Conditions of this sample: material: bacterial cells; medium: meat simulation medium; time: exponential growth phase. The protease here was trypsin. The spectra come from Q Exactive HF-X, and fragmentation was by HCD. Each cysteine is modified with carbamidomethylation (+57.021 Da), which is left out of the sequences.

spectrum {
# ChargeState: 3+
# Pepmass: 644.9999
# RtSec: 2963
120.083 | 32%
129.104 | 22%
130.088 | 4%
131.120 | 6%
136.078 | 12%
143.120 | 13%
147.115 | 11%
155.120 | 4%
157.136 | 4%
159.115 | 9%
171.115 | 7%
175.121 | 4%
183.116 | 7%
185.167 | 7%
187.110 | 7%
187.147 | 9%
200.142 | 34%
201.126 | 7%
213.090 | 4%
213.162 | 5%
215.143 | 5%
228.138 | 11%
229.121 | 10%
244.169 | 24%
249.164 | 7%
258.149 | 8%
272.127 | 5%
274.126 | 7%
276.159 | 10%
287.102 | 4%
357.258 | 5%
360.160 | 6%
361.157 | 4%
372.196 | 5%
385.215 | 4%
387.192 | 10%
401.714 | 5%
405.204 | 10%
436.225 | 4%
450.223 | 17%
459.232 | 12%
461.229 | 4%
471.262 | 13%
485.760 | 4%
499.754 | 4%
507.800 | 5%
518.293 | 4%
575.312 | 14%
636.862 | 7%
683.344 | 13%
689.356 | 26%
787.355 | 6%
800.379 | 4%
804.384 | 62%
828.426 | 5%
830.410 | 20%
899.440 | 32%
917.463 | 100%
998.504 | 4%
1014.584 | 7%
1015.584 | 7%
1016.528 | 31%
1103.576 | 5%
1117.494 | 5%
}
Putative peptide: VGDKAPDFSVLDNGLEEK [near certain]
Modified residues: none | Share of listed intensity explained: 77% | Cleavages seen: 13 of 17 | From protein: Thiol peroxidase (tpx, A0A291KH58) | Position in protein: 21-38 | Measured neutral mass: 1931.978 Da | Order not shown by the fragments: V1-D3, K4-A5, P6-D7
Marked peaks: 120.083 = immonium F; 129.104 = a2; 130.088 = y1-NH3; 143.120 = GL-CO internal; 147.115 = y1; 159.115 = SV-CO internal; 171.115 = GL internal; 185.167 = VL-CO internal; 187.110 = SV internal; 200.142 = KA internal; 201.126 = LD-CO internal; 213.090 = PD internal; 213.162 = VL internal; 229.121 = LD internal; 258.149 = y2-H2O; 272.127 = b3; 276.159 = y2; 287.102 = DNG internal; 360.160 = PDF internal; 387.192 = y3-H2O; 405.204 = y3; 450.223 = b9-H2O++; 459.232 = y8++; 471.262 = b5; 499.754 = b10-H2O++; 518.293 = y4; 575.312 = y5; 683.344 = b7; 689.356 = y6; 787.355 = y7-NH3; 804.384 = y7; 830.410 = b8; 899.440 = b9-H2O; 917.463 = y8; 998.504 = b10-H2O; 1016.528 = y9; 1103.576 = y10